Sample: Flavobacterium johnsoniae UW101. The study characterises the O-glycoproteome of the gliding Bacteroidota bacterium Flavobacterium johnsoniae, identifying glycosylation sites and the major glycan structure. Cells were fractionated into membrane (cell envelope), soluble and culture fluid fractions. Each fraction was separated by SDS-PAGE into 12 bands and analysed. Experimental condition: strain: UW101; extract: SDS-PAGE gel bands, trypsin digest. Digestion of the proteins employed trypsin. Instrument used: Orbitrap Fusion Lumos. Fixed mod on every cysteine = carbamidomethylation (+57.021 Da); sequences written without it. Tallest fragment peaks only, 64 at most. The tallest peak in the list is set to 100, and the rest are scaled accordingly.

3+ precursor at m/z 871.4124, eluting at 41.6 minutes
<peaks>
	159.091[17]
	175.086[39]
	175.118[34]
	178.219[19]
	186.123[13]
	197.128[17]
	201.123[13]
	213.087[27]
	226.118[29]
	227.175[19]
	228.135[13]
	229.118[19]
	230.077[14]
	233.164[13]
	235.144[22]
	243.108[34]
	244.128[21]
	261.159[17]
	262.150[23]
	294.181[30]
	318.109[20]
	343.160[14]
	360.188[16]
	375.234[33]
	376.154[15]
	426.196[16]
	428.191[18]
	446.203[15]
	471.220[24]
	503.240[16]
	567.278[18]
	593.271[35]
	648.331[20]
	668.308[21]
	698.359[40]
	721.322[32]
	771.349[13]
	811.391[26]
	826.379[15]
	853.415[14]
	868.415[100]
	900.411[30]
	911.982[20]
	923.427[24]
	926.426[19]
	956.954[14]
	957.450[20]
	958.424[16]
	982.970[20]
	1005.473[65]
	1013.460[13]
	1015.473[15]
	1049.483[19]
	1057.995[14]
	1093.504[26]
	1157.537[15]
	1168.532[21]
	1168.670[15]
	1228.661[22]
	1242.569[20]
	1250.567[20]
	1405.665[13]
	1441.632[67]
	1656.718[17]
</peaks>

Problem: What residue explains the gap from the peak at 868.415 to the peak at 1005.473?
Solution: The gap equals 137.058 and corresponds to histidine (H), which has a residue mass of 137.059.

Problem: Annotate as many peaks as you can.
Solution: 175.118: y1; 375.234: y3; 648.331: y6; 811.391: y7; 868.415: y8; 1005.473: y9; 503.240: y9(2+); 1168.532: y10; 1441.632: y13; 721.322: y13(2+); 958.424: y17(2+); 229.118: b2; 343.160: b3; 471.220: b4; 426.196: y8-NH3(2+); 926.426: y17-CH4SO(2+); 567.278: b5-NH3; 201.123: a2; 226.118: internal VGS-H2O; 244.128: internal VGS; 376.154: internal LM[+15.9949]D

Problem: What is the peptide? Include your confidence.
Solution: IDNQLLLM[+15.9949]DVGSEYHGYSADVTR
P(correct): 99%